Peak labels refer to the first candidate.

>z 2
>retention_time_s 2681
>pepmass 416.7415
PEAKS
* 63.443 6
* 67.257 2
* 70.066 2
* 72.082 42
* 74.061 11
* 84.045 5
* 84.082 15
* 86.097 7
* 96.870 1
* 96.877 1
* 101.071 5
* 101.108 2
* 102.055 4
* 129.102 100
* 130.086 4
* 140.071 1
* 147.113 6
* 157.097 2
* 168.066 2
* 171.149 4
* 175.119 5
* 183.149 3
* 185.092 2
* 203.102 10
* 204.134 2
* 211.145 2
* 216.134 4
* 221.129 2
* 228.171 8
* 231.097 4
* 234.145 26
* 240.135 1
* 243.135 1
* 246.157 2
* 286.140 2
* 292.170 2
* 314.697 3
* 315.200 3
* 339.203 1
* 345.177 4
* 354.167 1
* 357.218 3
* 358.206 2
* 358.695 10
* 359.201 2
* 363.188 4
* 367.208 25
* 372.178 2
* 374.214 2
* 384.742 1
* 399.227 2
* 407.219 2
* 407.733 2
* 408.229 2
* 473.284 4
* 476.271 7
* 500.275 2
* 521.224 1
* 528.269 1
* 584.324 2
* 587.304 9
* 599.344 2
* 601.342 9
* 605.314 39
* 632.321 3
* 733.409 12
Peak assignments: 147.113 y1, 234.145 y2, 363.188 y3, 476.271 y4, 605.314 y5, 733.409 y6, 367.208 y6^2+, 228.171 b2, 599.344 b5, 129.102 y1-H2O, 130.086 y1-NH3, 216.134 y2-H2O, 345.177 y3-H2O, 587.304 y5-H2O, 358.206 y6-H2O^2+, 358.695 y6-NH3^2+, 211.145 b2-NH3, 339.203 b3-H2O, 407.733 p-H2O^2+, 408.229 p-NH3^2+, 243.135 int. EL, 354.167 int. ELE-H2O, 372.178 int. ELE, 500.275 int. KELE, 72.082 imm(V), 84.045 imm(E-H2O), 84.082 imm(K-NH3), 86.097 imm(L/I), 101.108 imm(K), 102.055 imm(E)
Proposed peptide: VKELESK (confident)
Mods: none
Monoisotopic mass: 831.4702 Da
Precursor error: -2.1 ppm
Share of listed intensity explained: 76%
Precursor neutral mass: 831.468 Da

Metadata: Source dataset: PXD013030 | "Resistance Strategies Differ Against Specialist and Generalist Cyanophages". Experimental condition: organism: Synechococcus; treatment: cyanophage infection. Digestion enzyme: trypsin. Instrument: Q Exactive; fragmentation: HCD.